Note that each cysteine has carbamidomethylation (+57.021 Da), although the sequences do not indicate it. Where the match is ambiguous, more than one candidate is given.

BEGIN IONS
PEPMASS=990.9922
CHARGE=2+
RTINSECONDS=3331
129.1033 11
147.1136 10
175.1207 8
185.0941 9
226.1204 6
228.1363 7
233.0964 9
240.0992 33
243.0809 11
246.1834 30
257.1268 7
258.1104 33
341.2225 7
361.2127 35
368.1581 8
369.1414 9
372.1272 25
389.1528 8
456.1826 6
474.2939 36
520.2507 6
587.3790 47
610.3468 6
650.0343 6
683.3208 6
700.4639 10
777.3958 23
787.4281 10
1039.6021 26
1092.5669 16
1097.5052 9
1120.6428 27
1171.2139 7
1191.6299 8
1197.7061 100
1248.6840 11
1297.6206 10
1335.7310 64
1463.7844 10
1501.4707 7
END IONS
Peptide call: EMEQQSQEYQILLDVK
P(correct): 99%
Mods: none; Elemental formula: C85H137N21O31S; Explained intensity: 59%; Species: Homo sapiens; Residues whose order the peaks leave open: E1-Q4, E8-Q10
What each peak is: 1335.73 [y11] | 587.38 [y5] | 474.29 [y4] | 361.21 [y3] | 240.10 [int EQ-H2O] | 258.11 [int EQ] | 246.18 [y2] | 1120.64 [y9] | 372.13 [b3-H2O] | 129.10 [y1-H2O] | 243.08 [b2-H2O] | 1248.68 [y10] | 1463.78 [y12] | 700.46 [y6] | 787.43 [y13-H2O^2] | 147.11 [y1] | 233.10 [a2] | 389.15 [int MEQ] | 257.13 [int QQ]

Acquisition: Organism: Homo sapiens. The fragments were produced by HCD.